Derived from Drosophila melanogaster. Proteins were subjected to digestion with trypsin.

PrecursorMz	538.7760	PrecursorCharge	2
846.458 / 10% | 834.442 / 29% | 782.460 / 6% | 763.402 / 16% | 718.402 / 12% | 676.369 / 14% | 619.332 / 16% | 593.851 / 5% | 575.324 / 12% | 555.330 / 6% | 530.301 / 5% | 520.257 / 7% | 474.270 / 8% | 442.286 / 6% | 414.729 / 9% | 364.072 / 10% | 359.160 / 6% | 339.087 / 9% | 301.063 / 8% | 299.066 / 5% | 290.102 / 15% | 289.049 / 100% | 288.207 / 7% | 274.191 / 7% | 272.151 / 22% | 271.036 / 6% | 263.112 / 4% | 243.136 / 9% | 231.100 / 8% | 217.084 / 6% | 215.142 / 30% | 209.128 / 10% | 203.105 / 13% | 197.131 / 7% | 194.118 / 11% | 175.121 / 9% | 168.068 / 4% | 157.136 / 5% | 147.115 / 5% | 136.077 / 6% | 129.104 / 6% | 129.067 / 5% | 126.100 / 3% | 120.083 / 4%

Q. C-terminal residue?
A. Arginine, symbol R.

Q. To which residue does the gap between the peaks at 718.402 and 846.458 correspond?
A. The spacing of 128.056 matches glutamine (Q), whose residue mass is 128.059.

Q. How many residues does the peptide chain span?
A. 9 residues long.

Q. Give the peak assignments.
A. 175.121 y1, 520.257 y4, 619.332 y5, 718.402 y6, 846.458 y7, 231.100 b2, 359.160 b3, 555.330 y5-CH4SO, 782.460 y7-CH4SO, 414.729 y7-H2O 2+, 203.105 a2

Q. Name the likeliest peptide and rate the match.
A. TEQVVM[Oxidation]TPR (prob. 0.98)